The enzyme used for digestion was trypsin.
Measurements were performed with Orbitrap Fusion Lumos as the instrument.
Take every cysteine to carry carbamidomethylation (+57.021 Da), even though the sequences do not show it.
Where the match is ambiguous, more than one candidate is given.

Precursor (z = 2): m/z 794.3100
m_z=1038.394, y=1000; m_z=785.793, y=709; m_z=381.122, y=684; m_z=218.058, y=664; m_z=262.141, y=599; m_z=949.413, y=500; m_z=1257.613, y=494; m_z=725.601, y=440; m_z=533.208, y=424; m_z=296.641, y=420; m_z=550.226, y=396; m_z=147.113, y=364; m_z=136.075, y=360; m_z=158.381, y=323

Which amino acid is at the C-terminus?
Lysine (K).

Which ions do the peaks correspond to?
y1 +K = 147.113, y2 +D = 262.141, y4 +QC = 550.226, y8 = 949.413, b2 +CG = 218.058, b3 +Y = 381.122, b9 = 1038.394, y4-NH3 = 533.208, precursor-NH3^2+ = 785.793, imm. Y = 136.075

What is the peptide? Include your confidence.
CGYEEARGDQCDK [0.99]

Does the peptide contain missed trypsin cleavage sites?
Missed cleavages: 1; C-terminal to R7.